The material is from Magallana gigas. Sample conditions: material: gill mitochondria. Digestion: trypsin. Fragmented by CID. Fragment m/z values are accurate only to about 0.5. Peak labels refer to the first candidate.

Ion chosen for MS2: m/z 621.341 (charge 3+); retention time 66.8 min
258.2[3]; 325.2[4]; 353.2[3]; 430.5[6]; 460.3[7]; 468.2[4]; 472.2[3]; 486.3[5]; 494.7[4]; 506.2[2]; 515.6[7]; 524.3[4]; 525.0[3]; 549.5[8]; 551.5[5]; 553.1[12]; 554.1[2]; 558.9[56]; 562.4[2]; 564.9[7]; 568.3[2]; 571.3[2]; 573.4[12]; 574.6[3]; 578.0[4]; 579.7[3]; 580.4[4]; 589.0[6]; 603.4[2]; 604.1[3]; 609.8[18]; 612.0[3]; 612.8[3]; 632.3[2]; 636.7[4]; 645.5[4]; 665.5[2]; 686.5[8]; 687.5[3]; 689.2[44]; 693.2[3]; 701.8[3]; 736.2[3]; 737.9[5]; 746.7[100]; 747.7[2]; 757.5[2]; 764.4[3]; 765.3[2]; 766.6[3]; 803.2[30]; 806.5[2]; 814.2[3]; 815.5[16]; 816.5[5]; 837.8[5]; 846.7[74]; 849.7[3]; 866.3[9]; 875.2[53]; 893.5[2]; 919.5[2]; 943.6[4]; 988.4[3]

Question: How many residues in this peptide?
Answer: A total of 16 residues.

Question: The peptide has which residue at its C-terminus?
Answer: Lysine, i.e. K.

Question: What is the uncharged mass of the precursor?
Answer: The m/z less the proton mass (1.00728), all multiplied by 3, is 1861.001 Da.

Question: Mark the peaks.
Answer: 573.4 is y5; 686.5 is y6; 815.5 is y7; 943.6 is y8; 689.2 is y11^2; 746.7 is y12^2; 803.2 is y13^2; 846.7 is y14^2; 875.2 is y15^2; 258.2 is b3; 486.3 is b5; 919.5 is b8; 524.3 is b9^2; 589.0 is b10^2; 645.5 is b11^2; 766.6 is b13^2; 866.3 is y15-18^2; 353.2 is b4-18; 574.6 is y5 13C; 687.5 is y6 13C; 816.5 is y7 13C

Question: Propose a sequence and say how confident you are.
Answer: LGSIDNRYQELLELAK - near certain, 99%

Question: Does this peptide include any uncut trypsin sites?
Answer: 1, C-terminal to R7.

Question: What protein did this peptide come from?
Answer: Spectrin beta chain (CGI_10013845, K1QFR9), residues 819 to 834; it is shared, with other genes numbering 1.

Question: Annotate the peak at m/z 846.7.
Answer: m/z: 846.7 | Ion: y14^2 | Description: the last 14 residues (SIDNRYQELLELAK), charge 2+